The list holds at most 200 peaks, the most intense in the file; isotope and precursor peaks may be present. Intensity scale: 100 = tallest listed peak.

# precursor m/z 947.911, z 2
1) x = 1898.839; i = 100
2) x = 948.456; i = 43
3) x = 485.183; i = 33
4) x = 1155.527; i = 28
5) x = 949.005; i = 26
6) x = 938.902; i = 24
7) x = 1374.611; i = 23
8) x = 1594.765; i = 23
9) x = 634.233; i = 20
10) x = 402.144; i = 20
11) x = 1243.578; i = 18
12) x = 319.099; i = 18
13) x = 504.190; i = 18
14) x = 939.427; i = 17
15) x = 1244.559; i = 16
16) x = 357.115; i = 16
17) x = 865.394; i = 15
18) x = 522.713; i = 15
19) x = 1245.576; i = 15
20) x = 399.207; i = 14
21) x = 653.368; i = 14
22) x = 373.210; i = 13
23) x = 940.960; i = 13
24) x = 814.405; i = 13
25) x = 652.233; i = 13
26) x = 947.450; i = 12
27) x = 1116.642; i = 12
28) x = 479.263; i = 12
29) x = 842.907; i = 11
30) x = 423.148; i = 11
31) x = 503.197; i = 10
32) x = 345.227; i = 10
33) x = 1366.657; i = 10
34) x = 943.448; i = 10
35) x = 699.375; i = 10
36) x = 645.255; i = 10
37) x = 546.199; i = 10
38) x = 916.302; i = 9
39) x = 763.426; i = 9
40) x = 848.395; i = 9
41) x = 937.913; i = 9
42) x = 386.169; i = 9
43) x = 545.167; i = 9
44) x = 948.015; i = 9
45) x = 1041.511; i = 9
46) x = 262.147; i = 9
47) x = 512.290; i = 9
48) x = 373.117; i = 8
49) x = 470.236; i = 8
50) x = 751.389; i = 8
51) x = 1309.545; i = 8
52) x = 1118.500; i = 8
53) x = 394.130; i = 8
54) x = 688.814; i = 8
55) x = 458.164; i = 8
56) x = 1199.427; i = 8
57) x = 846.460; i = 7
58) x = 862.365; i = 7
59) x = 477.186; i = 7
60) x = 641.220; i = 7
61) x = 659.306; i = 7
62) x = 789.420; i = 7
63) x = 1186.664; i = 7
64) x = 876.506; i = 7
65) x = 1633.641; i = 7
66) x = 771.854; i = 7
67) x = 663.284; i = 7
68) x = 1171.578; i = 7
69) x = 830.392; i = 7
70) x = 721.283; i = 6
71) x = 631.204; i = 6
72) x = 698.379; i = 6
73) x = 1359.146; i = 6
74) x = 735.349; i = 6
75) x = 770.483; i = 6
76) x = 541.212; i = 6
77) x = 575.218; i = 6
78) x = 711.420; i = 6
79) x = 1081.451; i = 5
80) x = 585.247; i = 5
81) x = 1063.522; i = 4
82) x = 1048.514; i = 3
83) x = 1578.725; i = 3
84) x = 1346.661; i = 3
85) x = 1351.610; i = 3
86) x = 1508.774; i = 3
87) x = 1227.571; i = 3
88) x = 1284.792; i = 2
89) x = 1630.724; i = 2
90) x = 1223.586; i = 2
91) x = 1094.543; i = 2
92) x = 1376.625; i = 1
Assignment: C[Carbamidomethyl]GTTTMSDDIDWLHSR
Probability correct: 85%
Not ruled out: none
PTMs: carbamidomethylation on C1 | Elemental formula: C77H119N23O29S2 | Explained intensity: 20% | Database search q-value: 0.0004 | Protein match: A-kinase anchor protein 4 (Akap4, Q60662) | Position in protein: 5-20 | Protein's organism: Mus musculus | Observed mass: 1893.807 Da
Assignments:
* 938.902 = precursor-H2O(2+)
* 1374.611 = y11
* 634.233 = b6-H2O
* 402.144 = b4-H2O
* 1243.578 = y10
* 319.099 = b3
* 399.207 = y3
* 652.233 = b6
* 503.197 = b5-H2O
* 1041.511 = y8
* 262.147 = y2
* 512.290 = y4
* 1633.641 = b14
* 830.392 = y14-H2O(2+)
* 698.379 = y5

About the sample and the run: The sample material stems from Mus musculus. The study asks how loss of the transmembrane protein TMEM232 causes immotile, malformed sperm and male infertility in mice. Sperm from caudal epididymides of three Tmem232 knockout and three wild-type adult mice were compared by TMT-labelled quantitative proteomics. Digestion protease: trypsin. Acquired on timsTOF Pro. Note that fragments of known charge are reported as if singly charged.